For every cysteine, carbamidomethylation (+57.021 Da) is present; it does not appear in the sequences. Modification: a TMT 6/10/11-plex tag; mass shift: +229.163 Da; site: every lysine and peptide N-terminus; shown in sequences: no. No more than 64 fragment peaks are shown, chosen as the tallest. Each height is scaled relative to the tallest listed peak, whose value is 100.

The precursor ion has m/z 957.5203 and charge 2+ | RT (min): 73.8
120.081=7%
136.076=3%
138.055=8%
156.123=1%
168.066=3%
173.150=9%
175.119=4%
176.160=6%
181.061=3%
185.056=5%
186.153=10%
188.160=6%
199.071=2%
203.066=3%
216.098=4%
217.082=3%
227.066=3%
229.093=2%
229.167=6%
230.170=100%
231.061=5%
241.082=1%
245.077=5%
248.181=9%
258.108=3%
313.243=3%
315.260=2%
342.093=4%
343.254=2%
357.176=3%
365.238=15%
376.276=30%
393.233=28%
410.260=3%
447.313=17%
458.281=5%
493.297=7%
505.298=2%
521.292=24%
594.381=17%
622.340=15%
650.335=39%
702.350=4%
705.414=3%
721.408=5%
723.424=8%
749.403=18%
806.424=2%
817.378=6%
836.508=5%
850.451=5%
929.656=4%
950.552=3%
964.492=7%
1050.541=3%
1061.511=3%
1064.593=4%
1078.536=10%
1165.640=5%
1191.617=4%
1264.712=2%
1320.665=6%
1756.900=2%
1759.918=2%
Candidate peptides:
1. YQEVTNNLEFAK [confident, 99%]
Error: -2.1 ppm | Share of listed intensity explained: 75% | Cleavages seen: 11 of 11 | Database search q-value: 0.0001 | Measured neutral mass: 1913.026 Da
Fragment annotation:
376.276 y1
447.313 y2
594.381 y3
723.424 y4
836.508 y5
950.552 y6
1064.593 y7
1165.640 y8
1264.712 y9
393.233 b1
521.292 b2
650.335 b3
749.403 b4
850.451 b5
964.492 b6
1078.536 b7
1191.617 b8
1320.665 b9
705.414 y4-H2O
1061.511 b7-NH3
365.238 a1
493.297 a2
622.340 a3
721.408 a4
1050.541 a7
216.098 int(TN)
229.093 int(NN)
258.108 int(QE)
357.176 int(QEV)
120.081 imm F
136.076 imm Y
230.170 whole tag

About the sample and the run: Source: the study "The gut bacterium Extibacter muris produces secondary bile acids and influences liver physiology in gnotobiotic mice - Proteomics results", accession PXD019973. The sample under study is from Mus musculus. Sample details: material: liver. The peptides result from digestion with trypsin. The instrument in this experiment was Q Exactive HF.